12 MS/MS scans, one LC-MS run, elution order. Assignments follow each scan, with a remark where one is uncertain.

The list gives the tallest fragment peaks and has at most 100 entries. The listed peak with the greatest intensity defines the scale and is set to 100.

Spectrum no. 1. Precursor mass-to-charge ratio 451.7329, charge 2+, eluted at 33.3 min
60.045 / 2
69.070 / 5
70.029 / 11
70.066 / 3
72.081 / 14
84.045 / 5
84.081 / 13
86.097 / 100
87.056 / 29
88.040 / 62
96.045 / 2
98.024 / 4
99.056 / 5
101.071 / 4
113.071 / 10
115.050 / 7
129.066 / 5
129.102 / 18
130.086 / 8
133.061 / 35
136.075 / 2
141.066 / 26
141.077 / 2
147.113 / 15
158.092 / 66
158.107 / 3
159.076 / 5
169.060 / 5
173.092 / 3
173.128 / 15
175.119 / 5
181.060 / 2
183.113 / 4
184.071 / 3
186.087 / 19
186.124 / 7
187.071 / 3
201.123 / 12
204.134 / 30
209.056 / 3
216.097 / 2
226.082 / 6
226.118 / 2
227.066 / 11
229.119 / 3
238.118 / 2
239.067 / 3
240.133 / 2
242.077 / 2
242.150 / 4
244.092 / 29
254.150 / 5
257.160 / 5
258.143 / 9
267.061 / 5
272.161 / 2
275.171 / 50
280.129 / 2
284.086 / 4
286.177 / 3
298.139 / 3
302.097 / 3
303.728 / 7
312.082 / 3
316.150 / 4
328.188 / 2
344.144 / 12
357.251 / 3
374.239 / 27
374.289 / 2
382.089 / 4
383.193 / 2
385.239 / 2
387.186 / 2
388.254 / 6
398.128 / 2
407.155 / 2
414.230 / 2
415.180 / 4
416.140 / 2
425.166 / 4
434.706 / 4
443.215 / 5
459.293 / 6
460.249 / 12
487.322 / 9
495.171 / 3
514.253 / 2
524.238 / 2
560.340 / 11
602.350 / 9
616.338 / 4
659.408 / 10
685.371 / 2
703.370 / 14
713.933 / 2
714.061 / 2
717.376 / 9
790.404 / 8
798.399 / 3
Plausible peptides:
1. NADDIVAGK, probability 0.99
Assigned peaks: y1 +K 147.113, y2 +G 204.134, y3 +A 275.171, y4 +V 374.239, y5 +I 487.322, y6 +D 602.350, y7 +D 717.376, b2 +NA 186.087, b4 +DD 416.140, y1-H2O 129.102, y1-NH3 130.086, y2-H2O 186.124, y3-H2O 257.160, y3-NH3 258.143, b2-NH3 169.060, b3-NH3 284.086, b4-H2O 398.128, a1 87.056, a2 158.092, p-NH3(2+) 443.215, int AG-CO 101.071, int AG 129.066, int AD-CO 159.076, int AD 187.071, int DI 229.119, int ADD 302.097, int DIV 328.188, int DDI 344.144, int ADDI 415.180, immonium V 72.081, immonium K-NH3 84.081, immonium L/I 86.097, immonium D 88.040
Apparently also in the isolation window: ISSGVGVER, charge 2, m/z 452.25; its peaks: y1 175.119, b2 201.123, y4 460.249, y6 616.338, y7 703.370, y8 790.404

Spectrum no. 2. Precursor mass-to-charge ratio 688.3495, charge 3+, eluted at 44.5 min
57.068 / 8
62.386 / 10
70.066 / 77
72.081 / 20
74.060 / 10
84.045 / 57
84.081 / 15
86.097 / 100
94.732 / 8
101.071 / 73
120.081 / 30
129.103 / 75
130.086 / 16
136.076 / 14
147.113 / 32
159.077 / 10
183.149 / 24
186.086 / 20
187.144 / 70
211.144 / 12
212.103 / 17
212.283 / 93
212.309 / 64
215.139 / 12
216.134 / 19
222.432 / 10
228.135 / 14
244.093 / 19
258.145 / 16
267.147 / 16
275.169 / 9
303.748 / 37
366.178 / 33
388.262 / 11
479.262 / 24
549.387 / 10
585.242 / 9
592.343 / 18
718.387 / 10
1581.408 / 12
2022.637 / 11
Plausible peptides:
1. IDHLIQQDQPNNMQIQK, probability 0.90
Assigned peaks: y1 +K 147.113, y1(2+) 74.060, y2 +Q 275.169, y3 +I 388.262, b3 +IDH 366.178, b4 +L 479.262, b5 +I 592.343, y1-H2O 129.103, y1-NH3 130.086, y2-NH3 258.145, int PNNMQ 585.242, immonium P 70.066, immonium Q-NH3 84.045, immonium K-NH3 84.081, immonium L/I 86.097, immonium Q 101.071

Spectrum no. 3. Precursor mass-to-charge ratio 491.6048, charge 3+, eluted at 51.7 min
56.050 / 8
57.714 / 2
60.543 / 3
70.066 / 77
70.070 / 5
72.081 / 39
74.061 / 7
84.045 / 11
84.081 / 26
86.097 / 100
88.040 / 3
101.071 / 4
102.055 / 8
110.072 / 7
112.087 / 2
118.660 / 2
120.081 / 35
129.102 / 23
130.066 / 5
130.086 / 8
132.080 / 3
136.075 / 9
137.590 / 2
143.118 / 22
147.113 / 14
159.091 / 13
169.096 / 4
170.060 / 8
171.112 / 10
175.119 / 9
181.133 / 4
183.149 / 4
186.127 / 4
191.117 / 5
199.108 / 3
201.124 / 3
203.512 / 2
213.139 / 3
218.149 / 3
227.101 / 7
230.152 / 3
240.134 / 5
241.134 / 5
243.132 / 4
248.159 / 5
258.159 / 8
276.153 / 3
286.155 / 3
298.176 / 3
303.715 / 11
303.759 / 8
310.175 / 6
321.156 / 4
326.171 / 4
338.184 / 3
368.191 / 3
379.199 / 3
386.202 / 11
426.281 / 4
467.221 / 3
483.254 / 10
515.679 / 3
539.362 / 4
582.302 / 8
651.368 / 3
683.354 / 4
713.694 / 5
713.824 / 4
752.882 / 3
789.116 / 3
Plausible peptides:
1. KEQPLPEVLEYK, probability 0.90
Assigned peaks: y1 +K 147.113, y1(2+) 74.061, y2 +Y 310.175, y5 +VLE 651.368, b3 +KEQ 386.202, b4 +P 483.254, y1-H2O 129.102, y1-NH3 130.086, b2-H2O 240.134, b3-H2O 368.191, a2 230.152, int PE-CO 199.108, int PE 227.101, int LE 243.132, int PEV 326.171, immonium P 70.066, immonium V 72.081, immonium E-H2O 84.045, immonium K-NH3 84.081, immonium L/I 86.097, immonium Q 101.071, immonium E 102.055, immonium Y 136.075

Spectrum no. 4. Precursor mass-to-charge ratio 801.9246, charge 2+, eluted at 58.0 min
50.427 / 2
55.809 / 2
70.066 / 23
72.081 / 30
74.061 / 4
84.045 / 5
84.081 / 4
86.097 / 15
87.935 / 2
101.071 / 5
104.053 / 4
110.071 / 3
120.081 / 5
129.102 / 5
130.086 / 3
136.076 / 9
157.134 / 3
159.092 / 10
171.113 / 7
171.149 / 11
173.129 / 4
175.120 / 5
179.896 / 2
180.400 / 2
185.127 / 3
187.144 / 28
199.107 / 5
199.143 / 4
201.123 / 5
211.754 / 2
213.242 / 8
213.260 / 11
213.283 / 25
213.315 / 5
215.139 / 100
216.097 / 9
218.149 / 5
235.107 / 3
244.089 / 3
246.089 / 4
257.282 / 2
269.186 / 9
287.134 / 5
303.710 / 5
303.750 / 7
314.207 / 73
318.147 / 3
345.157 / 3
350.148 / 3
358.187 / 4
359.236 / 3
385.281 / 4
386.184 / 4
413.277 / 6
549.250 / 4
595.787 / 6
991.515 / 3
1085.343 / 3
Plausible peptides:
1. TLVVPTDEELM[Oxidation]IAR, probability 0.90
Assigned peaks: y1 +R 175.120, y3 +IA 359.236, y10(2+) 595.787, b2 +TL 215.139, b3 +V 314.207, b4 +V 413.277, a1 74.061, a2 187.144, a4 385.281, int IA-CO 157.134, int PT-CO 171.113, int VV-CO 171.149, int IA 185.127, int PT 199.107, int VV 199.143, immonium P 70.066, immonium V 72.081, immonium E-H2O 84.045, immonium L/I 86.097, immonium M 104.053

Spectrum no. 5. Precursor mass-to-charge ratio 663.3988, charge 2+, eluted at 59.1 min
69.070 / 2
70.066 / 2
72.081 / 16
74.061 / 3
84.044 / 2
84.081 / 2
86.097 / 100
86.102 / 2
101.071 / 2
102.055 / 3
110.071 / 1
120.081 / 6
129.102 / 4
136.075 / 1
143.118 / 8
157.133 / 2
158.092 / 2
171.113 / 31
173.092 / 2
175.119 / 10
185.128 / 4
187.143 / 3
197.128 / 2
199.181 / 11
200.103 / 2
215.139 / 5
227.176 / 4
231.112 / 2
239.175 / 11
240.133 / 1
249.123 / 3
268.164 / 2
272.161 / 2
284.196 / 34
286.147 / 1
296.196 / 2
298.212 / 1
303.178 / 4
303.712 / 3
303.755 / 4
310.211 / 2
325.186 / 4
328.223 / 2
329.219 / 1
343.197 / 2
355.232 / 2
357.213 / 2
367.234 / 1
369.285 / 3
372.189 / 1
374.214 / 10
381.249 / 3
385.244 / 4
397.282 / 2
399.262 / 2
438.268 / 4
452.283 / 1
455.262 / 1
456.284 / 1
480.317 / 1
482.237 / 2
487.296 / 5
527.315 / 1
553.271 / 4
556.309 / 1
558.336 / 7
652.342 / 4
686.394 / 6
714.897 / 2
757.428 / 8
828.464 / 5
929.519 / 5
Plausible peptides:
1. VAIITAAQALAQR, probability 0.99
Assigned peaks: y1 +R 175.119, y2 +Q 303.178, y3 +A 374.214, y4 +L 487.296, y5 +A 558.336, y6 +Q 686.394, y7 +A 757.428, y8 +A 828.464, y9 +T 929.519, b2 +VA 171.113, b3 +I 284.196, b4 +I 397.282, y1-NH3 158.092, y2-NH3 286.147, b5-H2O 480.317, a2 143.118, a4 369.285, int AI-CO 157.133, int TA 173.092, int AI 185.128, int IT-CO 187.143, int IT-H2O 197.128, int II-CO 199.181, int AQ 200.103, int IT 215.139, int II 227.176, int AII 298.212, int IIT-H2O 310.211, int IIT 328.223, int ITAA 357.213, int TAAQ 372.189, int AIIT 399.262, immonium V 72.081, immonium T 74.061, immonium Q-NH3 84.044, immonium L/I 86.097, immonium Q 101.071

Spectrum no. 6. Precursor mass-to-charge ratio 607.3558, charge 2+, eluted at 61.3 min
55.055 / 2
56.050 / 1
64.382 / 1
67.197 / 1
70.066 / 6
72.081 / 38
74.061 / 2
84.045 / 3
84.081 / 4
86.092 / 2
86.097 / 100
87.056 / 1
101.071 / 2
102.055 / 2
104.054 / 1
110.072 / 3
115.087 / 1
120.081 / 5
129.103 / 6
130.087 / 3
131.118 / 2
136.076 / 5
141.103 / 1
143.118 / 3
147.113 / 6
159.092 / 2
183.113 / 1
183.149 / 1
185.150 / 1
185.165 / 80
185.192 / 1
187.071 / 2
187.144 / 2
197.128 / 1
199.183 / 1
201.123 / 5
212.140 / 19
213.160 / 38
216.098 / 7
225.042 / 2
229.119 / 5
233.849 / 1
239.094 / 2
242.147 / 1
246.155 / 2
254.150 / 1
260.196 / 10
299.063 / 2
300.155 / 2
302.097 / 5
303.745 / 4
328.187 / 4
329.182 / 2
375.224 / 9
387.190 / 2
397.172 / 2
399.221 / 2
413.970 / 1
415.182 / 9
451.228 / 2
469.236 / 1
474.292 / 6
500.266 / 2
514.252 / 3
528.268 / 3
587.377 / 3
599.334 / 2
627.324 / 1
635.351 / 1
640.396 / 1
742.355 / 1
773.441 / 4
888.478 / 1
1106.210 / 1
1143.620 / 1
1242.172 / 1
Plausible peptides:
1. LVLDGEIVDLK, probability 0.99
Assigned peaks: y1 +K 147.113, y2 +L 260.196, y3 +D 375.224, y4 +V 474.292, y5 +I 587.377, y7 +GE 773.441, b2 +LV 213.160, y1-H2O 129.103, y1-NH3 130.087, a2 185.165, int GE 187.071, int LD-CO 201.123, int LD 229.119, int GEI 300.155, int DGE 302.097, int VLD 328.187, int GEIV 399.221, int LDGE 415.182, immonium V 72.081, immonium E-H2O 84.045, immonium K-NH3 84.081, immonium L/I 86.097, immonium E 102.055

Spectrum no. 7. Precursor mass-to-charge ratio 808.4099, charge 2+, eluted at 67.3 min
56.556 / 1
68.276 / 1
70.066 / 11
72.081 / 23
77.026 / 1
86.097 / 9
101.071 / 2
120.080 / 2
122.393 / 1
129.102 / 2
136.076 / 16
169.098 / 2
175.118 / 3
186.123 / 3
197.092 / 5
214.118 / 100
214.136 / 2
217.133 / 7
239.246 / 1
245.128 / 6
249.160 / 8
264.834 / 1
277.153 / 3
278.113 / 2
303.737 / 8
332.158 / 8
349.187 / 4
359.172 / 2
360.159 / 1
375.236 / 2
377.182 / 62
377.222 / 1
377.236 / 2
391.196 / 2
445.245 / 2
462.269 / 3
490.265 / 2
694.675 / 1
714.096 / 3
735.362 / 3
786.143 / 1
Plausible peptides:
1. VNYIPFFGSSELSR, probability 0.90
Assigned peaks: y1 +R 175.118, y3 +LS 375.236, y7 735.362, b2 +VN 214.118, b3 +Y 377.182, b4 +I 490.265, b2-NH3 197.092, b3-H2O 359.172, a2 186.123, a3 349.187, a4 462.269, int PF-CO 217.133, int PF 245.128, int YI-CO 249.160, int YI 277.153, int NY 278.113, int NYI 391.196, immonium P 70.066, immonium V 72.081, immonium L/I 86.097, immonium F 120.080, immonium Y 136.076

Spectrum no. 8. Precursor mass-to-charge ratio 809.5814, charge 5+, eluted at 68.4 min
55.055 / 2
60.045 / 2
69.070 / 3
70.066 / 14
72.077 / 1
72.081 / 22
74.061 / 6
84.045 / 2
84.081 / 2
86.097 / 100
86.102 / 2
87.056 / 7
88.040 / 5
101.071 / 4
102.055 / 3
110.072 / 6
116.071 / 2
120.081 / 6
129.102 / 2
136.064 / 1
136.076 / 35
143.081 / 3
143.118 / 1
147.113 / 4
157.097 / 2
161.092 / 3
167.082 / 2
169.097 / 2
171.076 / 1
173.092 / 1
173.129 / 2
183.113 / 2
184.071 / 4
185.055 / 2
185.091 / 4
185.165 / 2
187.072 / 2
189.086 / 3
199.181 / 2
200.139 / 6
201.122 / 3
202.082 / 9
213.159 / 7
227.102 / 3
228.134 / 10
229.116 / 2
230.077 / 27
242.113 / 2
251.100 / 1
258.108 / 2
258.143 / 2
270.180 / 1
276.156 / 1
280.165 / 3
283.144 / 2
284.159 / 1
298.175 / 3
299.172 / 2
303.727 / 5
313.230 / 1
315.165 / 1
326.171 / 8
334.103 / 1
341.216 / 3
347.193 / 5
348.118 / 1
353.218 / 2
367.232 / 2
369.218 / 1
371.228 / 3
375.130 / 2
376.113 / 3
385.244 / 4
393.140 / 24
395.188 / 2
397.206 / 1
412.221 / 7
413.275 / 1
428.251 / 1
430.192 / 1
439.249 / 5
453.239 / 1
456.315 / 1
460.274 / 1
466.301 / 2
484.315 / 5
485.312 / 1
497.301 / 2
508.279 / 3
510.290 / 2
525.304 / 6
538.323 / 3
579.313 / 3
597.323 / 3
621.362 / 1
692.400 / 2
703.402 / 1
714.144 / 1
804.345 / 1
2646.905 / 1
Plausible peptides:
1. NDYPSLNLISTSTAFQQDHNGYTHQDPGMLTHLAEK, probability 0.60
2. something unlisted, probability 0.40
Assigned peaks: y1 +K 147.113, y1(2+) 74.061, y2 +E 276.156, y3 +A 347.193, y4 +L 460.274, y5(2+) +H 299.172, b2 +ND 230.077, b3 +Y 393.140, b7 804.345, y1-H2O 129.102, y2-H2O 258.143, b3-H2O 375.130, b3-NH3 376.113, a1 87.056, a2 202.082, int PS-CO 157.097, int ST-CO 161.092, int PS-H2O 167.082, int ST-H2O 171.076, int TA 173.092, int SL-CO 173.129, int SL-H2O 183.113, int PS 185.091, int ST 189.086, int LN-CO 200.139, int SL 201.122, int LN 228.134, int PSL-H2O 280.165, int PSL 298.175, int SLN 315.165, int LNL 341.216, int PSLN 412.221, int SLNL 428.251, int PSLNL 525.304, immonium S 60.045, immonium P 70.066, immonium E-H2O 84.045, immonium K-NH3 84.081, immonium L/I 86.097, immonium D 88.040, immonium Q 101.071, immonium E 102.055, immonium H 110.072, immonium F 120.081, immonium Y 136.076

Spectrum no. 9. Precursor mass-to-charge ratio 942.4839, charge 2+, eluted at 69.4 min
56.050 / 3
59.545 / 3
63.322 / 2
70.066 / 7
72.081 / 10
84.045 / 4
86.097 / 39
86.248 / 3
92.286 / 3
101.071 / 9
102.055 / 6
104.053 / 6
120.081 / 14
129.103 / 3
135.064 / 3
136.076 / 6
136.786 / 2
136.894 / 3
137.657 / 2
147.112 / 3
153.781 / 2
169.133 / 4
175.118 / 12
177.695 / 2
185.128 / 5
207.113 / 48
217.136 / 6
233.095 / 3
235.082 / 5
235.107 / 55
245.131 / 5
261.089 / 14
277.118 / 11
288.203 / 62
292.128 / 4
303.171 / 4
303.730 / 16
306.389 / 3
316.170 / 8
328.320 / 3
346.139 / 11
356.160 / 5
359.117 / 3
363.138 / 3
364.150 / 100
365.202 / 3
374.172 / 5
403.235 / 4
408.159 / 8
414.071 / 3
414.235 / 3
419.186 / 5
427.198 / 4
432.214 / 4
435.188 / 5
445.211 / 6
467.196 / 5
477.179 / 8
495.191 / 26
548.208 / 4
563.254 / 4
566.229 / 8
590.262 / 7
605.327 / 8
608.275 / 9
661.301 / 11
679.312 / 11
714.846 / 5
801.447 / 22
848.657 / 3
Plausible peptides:
1. SFEMIALYQPVTTDLR, probability 0.99
Assigned peaks: y1 +R 175.118, y2 +L 288.203, y5 +TTD 605.327, y7 +PV 801.447, b2 +SF 235.107, b3 +E 364.150, b4 +M 495.191, b5 +I 608.275, b6 +A 679.312, b3-H2O 346.139, b4-H2O 477.179, b5-H2O 590.262, b6-H2O 661.301, a2 207.113, a4 467.196, int IA 185.128, int MI-CO 217.136, int EM-CO 233.095, int MI 245.131, int EM 261.089, int FE 277.118, int YQ 292.128, int MIA 316.170, int EMI 374.172, int FEM 408.159, int EMIA 445.211, immonium P 70.066, immonium V 72.081, immonium E-H2O 84.045, immonium L/I 86.097, immonium Q 101.071, immonium E 102.055, immonium M 104.053, immonium F 120.081, immonium Y 136.076

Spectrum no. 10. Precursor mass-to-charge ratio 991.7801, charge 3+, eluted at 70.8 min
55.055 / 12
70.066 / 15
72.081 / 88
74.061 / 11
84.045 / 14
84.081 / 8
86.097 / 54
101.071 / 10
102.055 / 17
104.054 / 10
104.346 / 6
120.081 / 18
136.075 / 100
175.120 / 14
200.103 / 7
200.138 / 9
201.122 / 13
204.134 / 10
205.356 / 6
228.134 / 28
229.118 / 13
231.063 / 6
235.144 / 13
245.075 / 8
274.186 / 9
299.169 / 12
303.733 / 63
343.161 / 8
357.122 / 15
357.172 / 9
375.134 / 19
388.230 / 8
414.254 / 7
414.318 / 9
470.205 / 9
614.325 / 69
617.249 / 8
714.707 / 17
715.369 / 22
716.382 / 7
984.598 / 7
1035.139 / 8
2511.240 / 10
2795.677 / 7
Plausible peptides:
1. EMNLEASMEFLNDDEYVEVTPENVR, probability 0.90
Assigned peaks: y1 +R 175.120, y2 +V 274.186, y3 +N 388.230, y5 +PE 614.325, y6 +T 715.369, b3 +EMN 375.134, b5 +LE 617.249, b3-H2O 357.122, b4-H2O 470.205, a1 102.055, int NL-CO 200.138, int VT 201.122, int NL 228.134, int VE 229.118, int DD 231.063, int DE 245.075, int LND 343.161, immonium P 70.066, immonium V 72.081, immonium T 74.061, immonium E-H2O 84.045, immonium L/I 86.097, immonium M 104.054, immonium F 120.081, immonium Y 136.075

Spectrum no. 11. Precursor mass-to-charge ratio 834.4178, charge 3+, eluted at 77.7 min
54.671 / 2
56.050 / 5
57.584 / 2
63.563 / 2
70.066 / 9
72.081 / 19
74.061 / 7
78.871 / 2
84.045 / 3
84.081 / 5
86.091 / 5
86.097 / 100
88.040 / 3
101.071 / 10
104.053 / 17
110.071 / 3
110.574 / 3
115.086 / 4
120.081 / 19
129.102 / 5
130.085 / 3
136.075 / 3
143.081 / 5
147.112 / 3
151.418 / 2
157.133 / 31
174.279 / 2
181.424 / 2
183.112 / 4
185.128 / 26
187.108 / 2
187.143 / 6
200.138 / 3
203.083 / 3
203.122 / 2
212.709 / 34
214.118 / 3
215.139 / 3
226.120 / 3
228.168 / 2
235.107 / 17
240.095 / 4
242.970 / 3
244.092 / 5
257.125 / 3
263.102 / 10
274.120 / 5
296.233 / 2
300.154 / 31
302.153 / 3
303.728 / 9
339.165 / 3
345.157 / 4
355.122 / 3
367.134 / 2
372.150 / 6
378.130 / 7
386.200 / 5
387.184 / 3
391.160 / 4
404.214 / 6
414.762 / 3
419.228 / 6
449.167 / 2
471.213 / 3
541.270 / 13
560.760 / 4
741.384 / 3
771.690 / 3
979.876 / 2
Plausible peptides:
1. LADFDQQVMAAAATLVDSIHQEK, probability 0.90
Assigned peaks: y1 +K 147.112, y1(2+) 74.061, y3 +QE 404.214, y4 +H 541.270, y6 +SI 741.384, b2 +LA 185.128, b3 +D 300.154, y1-H2O 129.102, y1-NH3 130.085, y3-H2O 386.200, y3-NH3 387.184, a2 157.133, int AA-CO 115.086, int AA 143.081, int TL-CO 187.143, int MA 203.083, int AAA 214.118, int TL 215.139, int DF-CO 235.107, int DQ 244.092, int QQ 257.125, int DF 263.102, int MAA 274.120, int VMA 302.153, int MAAA 345.157, int DQQ 372.150, int DFD 378.130, int FDQ 391.160, int ADFD 449.167, immonium V 72.081, immonium E-H2O 84.045, immonium K-NH3 84.081, immonium L/I 86.097, immonium D 88.040, immonium Q 101.071, immonium M 104.053, immonium H 110.071, immonium F 120.081

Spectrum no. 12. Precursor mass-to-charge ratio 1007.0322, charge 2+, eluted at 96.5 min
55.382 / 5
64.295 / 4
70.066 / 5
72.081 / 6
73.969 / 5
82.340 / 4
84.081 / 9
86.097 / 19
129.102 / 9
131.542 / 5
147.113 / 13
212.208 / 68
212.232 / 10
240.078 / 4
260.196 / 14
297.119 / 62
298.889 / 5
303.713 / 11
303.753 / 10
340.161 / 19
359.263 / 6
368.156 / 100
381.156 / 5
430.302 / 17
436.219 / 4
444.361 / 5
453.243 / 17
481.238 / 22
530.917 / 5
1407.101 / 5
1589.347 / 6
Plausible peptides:
1. [Gln->pyro-Glu]-QANAILEEDLENFIAVLK, probability 0.90
Assigned peaks: y1 +K 147.113, y2 +L 260.196, y3 +V 359.263, y4 +A 430.302, b3 +[Gln->pyro-Glu]-QAN 297.119, b4 +A 368.156, b5 +I 481.238, y1-H2O 129.102, a4 340.161, a5 453.243, immonium V 72.081, immonium K-NH3 84.081, immonium L/I 86.097

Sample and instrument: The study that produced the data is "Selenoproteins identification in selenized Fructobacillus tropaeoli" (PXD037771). This one is from Fructobacillus tropaeoli. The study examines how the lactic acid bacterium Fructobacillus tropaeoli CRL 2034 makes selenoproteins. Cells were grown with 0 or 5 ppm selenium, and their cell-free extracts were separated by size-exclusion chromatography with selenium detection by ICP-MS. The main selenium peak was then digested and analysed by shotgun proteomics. Conditions of this sample: strain: CRL 2034; material: cell-free extract; medium: MRSf; time: 24 h growth; extract: size-exclusion chromatography selenium peak fraction, trypsin digest. The protein sample was treated with trypsin for digestion. MS instrument: Q Exactive HF | fragmentation: HCD.